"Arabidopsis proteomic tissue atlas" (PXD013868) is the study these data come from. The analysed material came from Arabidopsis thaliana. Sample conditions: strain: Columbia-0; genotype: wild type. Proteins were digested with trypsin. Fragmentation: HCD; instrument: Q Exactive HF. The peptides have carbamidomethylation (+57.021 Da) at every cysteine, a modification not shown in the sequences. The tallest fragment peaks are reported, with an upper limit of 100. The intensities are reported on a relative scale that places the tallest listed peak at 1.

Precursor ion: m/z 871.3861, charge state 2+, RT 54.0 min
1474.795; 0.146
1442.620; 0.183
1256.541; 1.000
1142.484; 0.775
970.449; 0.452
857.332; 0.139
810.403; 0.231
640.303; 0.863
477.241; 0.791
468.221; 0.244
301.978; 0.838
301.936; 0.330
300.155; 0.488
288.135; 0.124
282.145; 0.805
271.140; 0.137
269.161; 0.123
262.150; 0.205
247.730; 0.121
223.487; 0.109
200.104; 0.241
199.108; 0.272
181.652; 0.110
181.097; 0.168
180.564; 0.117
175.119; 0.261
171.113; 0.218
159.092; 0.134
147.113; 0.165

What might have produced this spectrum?
1. PTTWNGDCAVYSQSR: 0.99

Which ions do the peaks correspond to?
1256.541 [y11], 640.303 [y5], 282.145 [b3-H2O], 477.241 [y4], 1142.484 [y10], 300.155 [b3], 970.449 [y8], 199.108 [b2], 175.119 [y1], 468.221 [b4-H2O], 810.403 [y7], 171.113 [a2], 262.150 [y2], 1442.620 [y12], 181.097 [b2-H2O], 159.092 [immonium W], 288.135 [int. TW]

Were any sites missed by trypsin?
Count: 0.

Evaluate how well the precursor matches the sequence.
With a calculated m/z of 871.3836, the error comes to +2.9 ppm.